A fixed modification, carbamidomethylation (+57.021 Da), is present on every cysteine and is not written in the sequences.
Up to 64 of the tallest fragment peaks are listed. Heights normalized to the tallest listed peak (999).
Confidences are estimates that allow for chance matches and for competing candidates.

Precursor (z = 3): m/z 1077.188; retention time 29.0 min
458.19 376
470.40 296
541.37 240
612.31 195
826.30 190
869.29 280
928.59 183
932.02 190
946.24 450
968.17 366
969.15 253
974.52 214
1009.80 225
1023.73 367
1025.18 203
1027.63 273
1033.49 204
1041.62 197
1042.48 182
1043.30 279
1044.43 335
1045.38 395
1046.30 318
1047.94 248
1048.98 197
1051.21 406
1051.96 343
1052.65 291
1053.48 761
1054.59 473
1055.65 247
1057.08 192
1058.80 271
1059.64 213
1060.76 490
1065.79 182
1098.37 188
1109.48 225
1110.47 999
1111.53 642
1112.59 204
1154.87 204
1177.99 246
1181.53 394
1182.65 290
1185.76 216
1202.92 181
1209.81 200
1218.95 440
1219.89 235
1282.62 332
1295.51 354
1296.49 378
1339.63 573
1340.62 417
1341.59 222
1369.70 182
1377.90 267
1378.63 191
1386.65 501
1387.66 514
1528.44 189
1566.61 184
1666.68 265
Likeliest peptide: GP(ox)SGP(ox)P(ox)GPDGNKGEP(ox)GVVGAVGTAGPSGPSGLPGER
Posterior probability: 15%
Not ruled out: GPSGP(ox)P(ox)GP(ox)DGNKGEP(ox)GVVGAVGTAGPSGPSGLPGER, probability 15%; GP(ox)SGPP(ox)GP(ox)DGNKGEP(ox)GVVGAVGTAGPSGPSGLPGER, probability 10%
The peaks do not settle the modification site.
Observed mass: 3228.542 Da
Annotation, taking the likeliest candidate: 1110.47 (y12); 1053.48 (y11); 1111.53 (y12 M+1); 1339.63 (y15); 1386.65 (b32++); 1060.76 (b24++ or y24++); 1054.59 (y11 M+1); 946.24 (b21++); 1340.62 (y15 M+1); 1181.53 (y13); 458.19 (y4); 968.17 (y22++); 1295.51 (b14); 1282.62 (y14); 1182.65 (y13 M+1); 869.29 (y9); 1109.48 (b12); 974.52 (b22++); 1025.18 (b23++); 1209.81 (b28++); 1528.44 (b35++); 1566.61 (y18)

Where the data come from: Organism(s): Homo sapiens. Recorded for this sample: material: epiretinal membrane; clinical group: idiopathic epiretinal membrane. For digestion, trypsin was used. The spectra come from Orbitrap Fusion, and fragmentation was by CID. Fragment masses are of low resolution, good to about 0.5 m/z.